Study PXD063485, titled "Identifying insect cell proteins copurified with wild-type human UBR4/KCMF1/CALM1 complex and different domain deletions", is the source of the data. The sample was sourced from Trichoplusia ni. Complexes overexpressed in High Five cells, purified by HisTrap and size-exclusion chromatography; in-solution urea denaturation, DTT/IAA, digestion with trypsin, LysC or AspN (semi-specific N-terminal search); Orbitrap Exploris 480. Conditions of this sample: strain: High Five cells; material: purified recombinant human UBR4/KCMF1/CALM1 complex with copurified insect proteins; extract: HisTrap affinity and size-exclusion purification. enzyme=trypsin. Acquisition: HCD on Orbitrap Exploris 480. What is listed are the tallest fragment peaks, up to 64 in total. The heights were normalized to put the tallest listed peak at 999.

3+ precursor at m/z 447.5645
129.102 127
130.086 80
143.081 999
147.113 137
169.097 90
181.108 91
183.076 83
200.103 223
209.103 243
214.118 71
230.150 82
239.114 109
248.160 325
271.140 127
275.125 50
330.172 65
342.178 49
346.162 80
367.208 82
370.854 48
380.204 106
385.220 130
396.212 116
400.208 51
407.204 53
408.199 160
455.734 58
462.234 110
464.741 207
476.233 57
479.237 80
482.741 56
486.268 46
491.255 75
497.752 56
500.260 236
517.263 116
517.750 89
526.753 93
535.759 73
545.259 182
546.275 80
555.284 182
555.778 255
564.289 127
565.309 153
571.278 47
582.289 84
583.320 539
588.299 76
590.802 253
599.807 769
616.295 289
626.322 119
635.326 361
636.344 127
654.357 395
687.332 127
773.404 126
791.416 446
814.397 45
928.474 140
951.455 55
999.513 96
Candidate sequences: {"AAAQAHHAPTHTK": "99%"}
PTMs: none
Elemental formula: C57H89N21O17
Monoisotopic mass: 1339.6745 Da
Share of listed intensity explained: 81%
Backbone bonds with an ion: 12 of 12
Precursor neutral mass: 1339.672 Da
Stretches of unproven order: none
Peak identities: 129.10: y(1)-18, 130.09: y(1)-17, 143.08: b(2), 147.11: y(1), 169.10: internal AP, 181.11: internal AH-28, 200.10: internal AQ, 209.10: internal AH, 214.12: b(3), 230.15: y(2)-18, 239.11: internal TH, 248.16: y(2), 271.14: internal AAQ, 275.13: internal HH, 342.18: b(4), 346.16: internal AHH, 367.21: y(3)-18, 385.22: y(3), 396.21: y(7)(2+), 400.21: y(11)(3+), 407.20: internal HAPT, 408.20: internal AQAH, 455.73: y(8)-18(2+), 464.74: y(8)(2+), 486.27: y(4), 491.26: y(9)-18(2+), 500.26: y(9)(2+), 555.28: y(10)-18(2+), 555.78: y(10)-17(2+), 564.29: y(10)(2+), 565.31: y(5)-18, 583.32: y(5), 590.80: y(11)-18(2+), 599.81: y(11)(2+), 626.32: y(12)-18(2+), 635.33: y(12)(2+), 636.34: y(6)-18, 654.36: y(6), 687.33: b(7), 773.40: y(7)-18, 791.42: y(7), 928.47: y(8), 999.51: y(9)